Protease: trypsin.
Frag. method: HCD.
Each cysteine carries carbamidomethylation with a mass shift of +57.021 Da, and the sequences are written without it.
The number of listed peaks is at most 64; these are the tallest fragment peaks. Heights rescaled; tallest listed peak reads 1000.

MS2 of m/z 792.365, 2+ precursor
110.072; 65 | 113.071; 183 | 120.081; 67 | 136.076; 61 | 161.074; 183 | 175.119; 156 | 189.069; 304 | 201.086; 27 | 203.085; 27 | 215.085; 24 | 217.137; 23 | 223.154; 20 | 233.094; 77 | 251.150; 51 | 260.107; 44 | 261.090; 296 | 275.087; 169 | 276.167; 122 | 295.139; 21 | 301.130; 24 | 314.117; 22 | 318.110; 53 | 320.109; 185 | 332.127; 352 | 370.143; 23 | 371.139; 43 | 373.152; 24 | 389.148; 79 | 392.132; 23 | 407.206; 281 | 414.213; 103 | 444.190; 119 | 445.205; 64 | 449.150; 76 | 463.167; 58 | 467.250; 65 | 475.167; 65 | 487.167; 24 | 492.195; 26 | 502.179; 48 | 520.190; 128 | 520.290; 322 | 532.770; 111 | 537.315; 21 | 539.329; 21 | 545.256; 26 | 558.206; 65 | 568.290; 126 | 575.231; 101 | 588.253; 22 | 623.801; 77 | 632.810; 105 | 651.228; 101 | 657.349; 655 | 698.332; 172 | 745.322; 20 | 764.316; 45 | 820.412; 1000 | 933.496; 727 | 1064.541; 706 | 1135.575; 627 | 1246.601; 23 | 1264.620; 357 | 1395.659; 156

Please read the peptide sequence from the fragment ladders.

The precursor at m/z 792.365 with charge 2+ has a neutral mass of 1582.715 Da.

y series, read from the C-terminus, beginning at water plus a proton (19.018):
y1 175.119: +156.101 = R
y2 276.167: +101.048 = T
y3 407.206: +131.039 = M
y4 520.290: +113.084 = L/I
y5 657.349: +137.059 = H
y6 820.412: +163.063 = Y
y7 933.496: +113.084 = L/I
y8 1064.541: +131.045 = M
y9 1135.575: +71.034 = A
y10 1264.620: +129.045 = E
y11 1395.659: +131.039 = M
From the end of the y ladder to the whole peptide (MH+): 188.06 = a gap that could be G + M, or S + T

b ions in order from the N-terminus, measured from a proton (1.007):
b2 189.069: +188.062 = a gap that could be G + M, or S + T
b3 320.109: +131.040 = M
b4 449.150: +129.041 = E
b5 520.190: +71.040 = A
b6 651.228: +131.038 = M
b7 764.316: +113.088 = L/I

These singly charged ions give only part of the sequence: <gap 188.062>MEAMLYHLMTR. L = Leu or Ile.

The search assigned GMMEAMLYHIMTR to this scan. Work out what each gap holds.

GM weighs 188.062, for the gap of 188.062.
Peptide mass: 1582.713 Da (calculated).

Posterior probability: 0.99
What each peak is: 110.072 is H immonium, 136.076 is Y immonium, 161.074 is a2, 175.119 is y1, 189.069 is b2, 201.086 is EA internal, 203.085 is AM internal, 215.085 is MT-H2O internal, 223.154 is HI-CO internal, 233.094 is MT internal, 251.150 is HI internal, 261.090 is ME internal, 276.167 is y2, 301.130 is YH internal, 314.117 is MEA-H2O internal, 320.109 is b3, 332.127 is MEA internal, 392.132 is MME internal, 407.206 is y3, 414.213 is LYH internal, 449.150 is b4, 463.167 is MMEA internal, 467.250 is y7 2+, 492.195 is a5, 502.179 is b5-H2O, 520.190 is b5, 520.290 is y4, 532.770 is y8 2+, 545.256 is MLYH internal, 568.290 is y9 2+, 623.801 is y10-H2O 2+, 632.810 is y10 2+, 651.228 is b6, 657.349 is y5, 698.332 is y11 2+, 764.316 is b7, 820.412 is y6, 933.496 is y7, 1064.541 is y8, 1135.575 is y9, 1246.601 is y10-H2O, 1264.620 is y10, 1395.659 is y11